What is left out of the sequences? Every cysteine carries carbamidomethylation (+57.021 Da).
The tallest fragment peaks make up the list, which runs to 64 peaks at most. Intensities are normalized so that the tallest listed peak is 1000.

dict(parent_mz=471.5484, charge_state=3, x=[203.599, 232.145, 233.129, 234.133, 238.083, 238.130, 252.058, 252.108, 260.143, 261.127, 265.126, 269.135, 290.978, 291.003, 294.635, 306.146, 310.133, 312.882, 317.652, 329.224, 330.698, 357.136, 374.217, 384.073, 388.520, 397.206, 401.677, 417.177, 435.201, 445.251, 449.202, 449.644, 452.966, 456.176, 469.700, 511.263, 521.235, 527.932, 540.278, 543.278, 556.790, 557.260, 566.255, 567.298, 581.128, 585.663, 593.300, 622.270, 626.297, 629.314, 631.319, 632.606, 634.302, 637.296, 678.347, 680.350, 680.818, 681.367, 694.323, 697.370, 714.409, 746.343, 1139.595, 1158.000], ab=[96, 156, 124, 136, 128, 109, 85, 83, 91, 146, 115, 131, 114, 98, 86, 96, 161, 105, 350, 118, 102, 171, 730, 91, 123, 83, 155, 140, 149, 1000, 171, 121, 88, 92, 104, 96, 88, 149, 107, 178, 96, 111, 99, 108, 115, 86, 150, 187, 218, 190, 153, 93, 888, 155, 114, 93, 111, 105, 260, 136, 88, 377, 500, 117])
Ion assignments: 374.22 is y4+; 445.25 is y5+; 631.32 is y7+; 746.34 is y8+; 557.26 is y6-NH3+; 449.20 is b4-H2O+
Peptide candidates:
  TTYTAEDGEAGAAR (prob. 90%)
Chemical formula: C57H89N17O25 | Mass error: +1.3 ppm | Observed mass: 1411.623 Da | Residues whose order the peaks leave open: T1-E6, G8-E9, G11-R14

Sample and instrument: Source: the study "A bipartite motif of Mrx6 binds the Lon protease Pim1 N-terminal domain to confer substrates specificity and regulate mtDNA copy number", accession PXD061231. Sample origin: Saccharomyces cerevisiae. The study asks how the Pet20-domain protein Mrx6, with Pet20 and Mam33, regulates mitochondrial DNA copy number in budding yeast through the Lon protease Pim1. Mitochondrial proteomes and immunoprecipitates from wild-type and mutant strains were analysed by LC-MS/MS to find proteins stabilised when the Mrx6-Pim1 interaction is lost. Sample details: material: mitochondria. The digesting enzyme was trypsin. The spectra were recorded on impact II. Note that fragments of known charge are reported as if singly charged.